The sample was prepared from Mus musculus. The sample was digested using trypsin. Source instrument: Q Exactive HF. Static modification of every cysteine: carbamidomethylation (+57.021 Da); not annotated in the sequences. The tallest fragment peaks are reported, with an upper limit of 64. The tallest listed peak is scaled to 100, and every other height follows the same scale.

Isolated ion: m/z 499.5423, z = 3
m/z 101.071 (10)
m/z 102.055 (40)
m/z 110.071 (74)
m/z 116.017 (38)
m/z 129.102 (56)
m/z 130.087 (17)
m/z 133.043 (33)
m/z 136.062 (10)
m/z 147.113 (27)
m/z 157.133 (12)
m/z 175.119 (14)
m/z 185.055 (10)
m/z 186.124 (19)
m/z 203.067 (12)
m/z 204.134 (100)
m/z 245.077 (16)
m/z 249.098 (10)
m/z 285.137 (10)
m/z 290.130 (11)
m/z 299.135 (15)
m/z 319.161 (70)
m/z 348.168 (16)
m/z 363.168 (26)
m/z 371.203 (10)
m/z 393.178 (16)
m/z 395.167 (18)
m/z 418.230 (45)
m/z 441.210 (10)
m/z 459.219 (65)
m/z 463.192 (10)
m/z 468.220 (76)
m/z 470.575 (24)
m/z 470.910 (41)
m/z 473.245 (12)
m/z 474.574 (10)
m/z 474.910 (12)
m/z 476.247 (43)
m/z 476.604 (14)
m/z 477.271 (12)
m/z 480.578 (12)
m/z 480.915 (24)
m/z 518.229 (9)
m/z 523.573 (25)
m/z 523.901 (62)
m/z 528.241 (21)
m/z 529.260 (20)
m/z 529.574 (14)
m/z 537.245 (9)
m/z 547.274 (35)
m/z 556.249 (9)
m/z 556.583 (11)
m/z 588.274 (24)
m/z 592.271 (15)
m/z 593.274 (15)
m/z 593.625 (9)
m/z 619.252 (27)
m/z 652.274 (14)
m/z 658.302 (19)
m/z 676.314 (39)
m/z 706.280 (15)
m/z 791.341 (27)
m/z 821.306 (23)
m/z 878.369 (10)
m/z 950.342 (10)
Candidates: {"KGTGDCSDEEVDGK": "99%"}
PTMs: only the fixed ones
Error: -3.1 ppm
From protein: Myosin-9 (Myh9, Q8VDD5)
Neutral mass: 1495.605 Da
Labelled peaks: 147.11 -> y1+, 204.13 -> y2+, 319.16 -> y3+, 418.23 -> y4+, 547.27 -> y5+, 676.31 -> y6+, 791.34 -> y7+, 878.37 -> y8+, 186.12 -> b2+, 459.22 -> b5+, 619.25 -> b6+, 706.28 -> b7+, 821.31 -> b8+, 950.34 -> b9+, 129.10 -> y1-H2O+, 130.09 -> y1-NH3+, 529.26 -> y5-H2O+, 658.30 -> y6-H2O+, 441.21 -> b5-H2O+, 102.06 -> immonium E, 133.04 -> immonium C(cam)